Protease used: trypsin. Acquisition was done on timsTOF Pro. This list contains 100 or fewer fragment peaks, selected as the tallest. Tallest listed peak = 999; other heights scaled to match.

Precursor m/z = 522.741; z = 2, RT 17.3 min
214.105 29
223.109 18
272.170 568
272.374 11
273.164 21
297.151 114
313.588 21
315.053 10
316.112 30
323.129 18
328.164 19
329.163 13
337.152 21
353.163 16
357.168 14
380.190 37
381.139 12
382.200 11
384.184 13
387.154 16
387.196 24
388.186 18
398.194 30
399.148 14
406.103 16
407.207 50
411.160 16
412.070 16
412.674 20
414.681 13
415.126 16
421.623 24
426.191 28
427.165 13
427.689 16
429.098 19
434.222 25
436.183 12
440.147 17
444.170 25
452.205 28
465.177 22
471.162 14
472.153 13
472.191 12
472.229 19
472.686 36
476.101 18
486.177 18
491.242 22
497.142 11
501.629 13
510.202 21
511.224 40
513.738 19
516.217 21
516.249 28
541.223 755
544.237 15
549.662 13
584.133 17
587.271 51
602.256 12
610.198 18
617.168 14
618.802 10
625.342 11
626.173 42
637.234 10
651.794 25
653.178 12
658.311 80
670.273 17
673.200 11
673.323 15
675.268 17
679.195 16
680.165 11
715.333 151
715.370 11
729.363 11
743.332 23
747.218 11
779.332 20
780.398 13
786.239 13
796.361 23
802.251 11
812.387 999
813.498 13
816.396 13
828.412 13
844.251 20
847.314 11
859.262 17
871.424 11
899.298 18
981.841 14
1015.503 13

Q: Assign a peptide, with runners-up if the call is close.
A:
- TMPGAAEDPR, 99%

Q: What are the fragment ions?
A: 812.387 y8; 541.223 PGAAED internal; 272.170 y2; 715.333 y7; 658.311 y6; 587.271 y5; 316.112 AED internal; 387.196 y3; 513.738 precursor-H2O++

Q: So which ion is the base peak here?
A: m/z 812.387, ion y8, the last 8 residues (PGAAEDPR), charge 1+.

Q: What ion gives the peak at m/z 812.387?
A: m/z 812.387, ion y8, the last 8 residues (PGAAEDPR), charge 1+.